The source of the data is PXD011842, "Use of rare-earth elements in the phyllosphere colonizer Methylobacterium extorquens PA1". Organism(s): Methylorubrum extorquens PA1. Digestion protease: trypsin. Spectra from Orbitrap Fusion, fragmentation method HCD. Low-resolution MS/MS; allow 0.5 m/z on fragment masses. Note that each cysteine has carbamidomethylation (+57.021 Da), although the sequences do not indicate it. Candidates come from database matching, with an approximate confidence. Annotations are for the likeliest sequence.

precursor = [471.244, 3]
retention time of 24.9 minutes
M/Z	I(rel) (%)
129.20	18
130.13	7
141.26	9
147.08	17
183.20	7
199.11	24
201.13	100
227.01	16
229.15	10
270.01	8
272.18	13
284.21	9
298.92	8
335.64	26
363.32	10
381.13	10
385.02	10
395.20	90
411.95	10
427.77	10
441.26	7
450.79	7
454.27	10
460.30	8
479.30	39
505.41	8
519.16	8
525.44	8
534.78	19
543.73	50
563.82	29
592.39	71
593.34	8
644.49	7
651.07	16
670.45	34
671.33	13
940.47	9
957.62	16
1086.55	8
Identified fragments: 129.20 is y1-18, 147.08 is y1, 201.13 is a2, 229.15 is b2, 335.64 is y7^2, 395.20 is y12^3, 450.79 is y9^2, 479.30 is y10^2, 534.78 is y11-18^2, 543.73 is y11^2, 592.39 is y12^2, 670.45 is y7, 671.33 is y7 isotope, 940.47 is y10-17, 957.62 is y10, 1086.55 is y11
Suggested sequence: DLPEGTEPGRGGVK
Confidence in the match: very likely
Modifications: none
Calculated mass: 1410.7103 Da
Bonds covered: 6 of 13
Source protein: Peptidase M3 (BK022_06555, A0A1S1P7Z5)
Protein positions: 8-21
Taxon: Methylorubrum extorquens